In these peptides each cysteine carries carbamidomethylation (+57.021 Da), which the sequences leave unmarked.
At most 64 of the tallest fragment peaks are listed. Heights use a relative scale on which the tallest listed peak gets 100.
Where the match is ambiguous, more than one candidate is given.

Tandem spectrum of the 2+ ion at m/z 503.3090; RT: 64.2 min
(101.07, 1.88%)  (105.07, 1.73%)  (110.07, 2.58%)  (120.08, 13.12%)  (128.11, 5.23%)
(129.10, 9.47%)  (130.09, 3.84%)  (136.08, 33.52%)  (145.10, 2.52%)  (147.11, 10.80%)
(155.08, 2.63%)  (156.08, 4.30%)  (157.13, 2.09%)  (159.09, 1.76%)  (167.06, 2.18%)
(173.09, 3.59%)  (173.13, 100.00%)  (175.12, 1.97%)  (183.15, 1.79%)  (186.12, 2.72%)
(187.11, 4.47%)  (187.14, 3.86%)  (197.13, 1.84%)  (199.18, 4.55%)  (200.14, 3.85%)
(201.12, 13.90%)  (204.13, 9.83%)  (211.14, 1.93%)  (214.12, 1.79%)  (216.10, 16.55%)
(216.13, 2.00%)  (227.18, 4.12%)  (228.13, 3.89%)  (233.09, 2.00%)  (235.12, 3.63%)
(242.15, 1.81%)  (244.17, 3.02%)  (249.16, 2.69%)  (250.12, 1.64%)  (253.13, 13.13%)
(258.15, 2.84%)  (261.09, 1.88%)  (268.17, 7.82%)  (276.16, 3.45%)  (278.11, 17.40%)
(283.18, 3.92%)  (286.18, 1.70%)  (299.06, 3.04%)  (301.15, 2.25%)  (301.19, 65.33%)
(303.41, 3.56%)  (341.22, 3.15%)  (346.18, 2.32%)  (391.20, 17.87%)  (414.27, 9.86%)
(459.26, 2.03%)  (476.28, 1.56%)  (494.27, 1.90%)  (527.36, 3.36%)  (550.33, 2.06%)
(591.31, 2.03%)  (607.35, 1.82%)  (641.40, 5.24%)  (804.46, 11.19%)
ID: ATLLLIQPH
Reliability: 85%
Elemental formula: C47H80N12O12
Monoisotopic mass: 1004.6019 Da
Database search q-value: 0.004
Protein: Angiotensinogen (Agt, P11859)
Location: 331-339
Protein's organism: Mus musculus
Termini: one end was not made by the enzyme
Order not shown by the fragments: A1-T2, I6-Q7
Peak labels:
253.13 y2+
268.17 b3-H2O+
156.08 y1+
235.12 y2-H2O+
173.09 b2+
155.08 b2-H2O+
110.07 imm. H
145.10 a2+
494.27 y4+
101.07 imm. Q
607.35 y5+
286.18 b3+

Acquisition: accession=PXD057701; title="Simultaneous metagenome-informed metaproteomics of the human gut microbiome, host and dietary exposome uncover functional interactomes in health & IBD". The study covers Homo sapiens and Mus musculus. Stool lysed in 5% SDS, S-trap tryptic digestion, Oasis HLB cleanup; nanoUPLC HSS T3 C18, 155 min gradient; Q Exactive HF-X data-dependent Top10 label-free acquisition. Digestion enzyme: trypsin. Precursors were fragmented using HCD.